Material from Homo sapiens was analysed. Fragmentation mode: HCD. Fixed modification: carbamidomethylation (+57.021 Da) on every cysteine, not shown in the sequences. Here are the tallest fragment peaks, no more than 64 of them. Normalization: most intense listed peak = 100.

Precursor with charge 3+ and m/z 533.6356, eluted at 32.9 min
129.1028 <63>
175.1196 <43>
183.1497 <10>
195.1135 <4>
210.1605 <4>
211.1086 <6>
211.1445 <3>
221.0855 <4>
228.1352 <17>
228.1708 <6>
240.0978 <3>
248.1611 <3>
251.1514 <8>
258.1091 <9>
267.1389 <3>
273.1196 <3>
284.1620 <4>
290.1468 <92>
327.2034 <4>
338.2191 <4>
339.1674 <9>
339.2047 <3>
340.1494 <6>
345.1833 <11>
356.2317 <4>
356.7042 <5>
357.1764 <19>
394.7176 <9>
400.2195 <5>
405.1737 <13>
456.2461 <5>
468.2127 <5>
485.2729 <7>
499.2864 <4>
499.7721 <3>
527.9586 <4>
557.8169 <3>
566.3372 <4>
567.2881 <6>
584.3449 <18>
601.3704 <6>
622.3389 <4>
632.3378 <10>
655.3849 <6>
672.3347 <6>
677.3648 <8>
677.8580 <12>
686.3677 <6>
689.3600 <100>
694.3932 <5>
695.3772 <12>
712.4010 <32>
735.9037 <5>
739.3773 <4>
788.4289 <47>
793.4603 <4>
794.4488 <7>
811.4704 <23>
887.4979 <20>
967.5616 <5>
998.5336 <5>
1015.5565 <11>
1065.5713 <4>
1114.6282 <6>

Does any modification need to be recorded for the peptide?
No, nothing to report.

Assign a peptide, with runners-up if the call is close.
KVQEVQVVGVKDDR (confidence 0.99)

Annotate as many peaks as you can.
175.1196 -> y(1) | 210.1605 -> b(2)-H2O | 211.1445 -> b(2)-NH3 | 228.1352 -> VQ internal | 228.1708 -> b(2) | 240.0978 -> QE-H2O internal | 258.1091 -> QE internal | 267.1389 -> y(4)++ | 273.1196 -> y(2)-NH3 | 284.1620 -> b(5)-NH3++ | 290.1468 -> y(2) | 327.2034 -> VQV internal | 338.2191 -> b(3)-H2O | 339.1674 -> VQE-H2O internal | 339.2047 -> b(3)-NH3 | 345.1833 -> y(6)++ | 356.2317 -> b(3) | 356.7042 -> b(6)++ | 357.1764 -> VQE internal | 394.7176 -> y(7)++ | 400.2195 -> GVKD internal | 405.1737 -> y(3) | 456.2461 -> VQEV internal | 485.2729 -> b(4) | 499.7721 -> y(9)-NH3++ | 527.9586 -> precursor-NH3+++ | 557.8169 -> y(10)++ | 566.3372 -> b(5)-H2O | 584.3449 -> b(5) | 622.3389 -> y(11)++ | 632.3378 -> y(5) | 655.3849 -> b(12)++ | 672.3347 -> y(6)-NH3 | 677.3648 -> y(12)-H2O++ | 677.8580 -> y(12)-NH3++ | 686.3677 -> y(12)++ | 689.3600 -> y(6) | 694.3932 -> b(6)-H2O | 695.3772 -> b(6)-NH3 | 712.4010 -> b(6) | 735.9037 -> y(13)++ | 788.4289 -> y(7) | 793.4603 -> b(7)-H2O | 794.4488 -> b(7)-NH3 | 811.4704 -> b(7) | 887.4979 -> y(8) | 967.5616 -> b(9) | 998.5336 -> y(9)-NH3 | 1015.5565 -> y(9) | 1114.6282 -> y(10)